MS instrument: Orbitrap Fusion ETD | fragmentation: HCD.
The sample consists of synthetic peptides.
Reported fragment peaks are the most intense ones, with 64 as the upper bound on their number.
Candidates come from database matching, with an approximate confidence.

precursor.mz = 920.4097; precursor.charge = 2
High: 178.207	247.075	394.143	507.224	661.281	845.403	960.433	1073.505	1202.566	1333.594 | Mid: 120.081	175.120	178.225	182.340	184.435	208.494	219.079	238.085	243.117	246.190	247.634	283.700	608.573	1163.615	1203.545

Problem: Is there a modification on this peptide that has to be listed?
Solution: Yes, this peptide has carbamidomethylation on C11.

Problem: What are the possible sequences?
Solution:
1. DMFIMEIDAIC[Carbamidomethyl]YYR - 0.99

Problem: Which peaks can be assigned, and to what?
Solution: immonium F 120.081, y_1 175.120, a_2 219.079, b_2 247.075, b_3 394.143, b_4 507.224, y_4 661.281, y_6 845.403, y_7 960.433, y_8 1073.505, y_9 1202.566, y_10 1333.594

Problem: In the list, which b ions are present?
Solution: b2, b3 and b4.

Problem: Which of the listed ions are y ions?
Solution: y1, y4, y6, y7, y8, y9 and y10.

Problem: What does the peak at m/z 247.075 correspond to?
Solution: Ion b_2 is the peak at m/z 247.075: the first 2 residues (DM), charge 1+.

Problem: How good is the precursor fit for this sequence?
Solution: The mass error is +0.4 ppm, as the calculated m/z is 920.4094.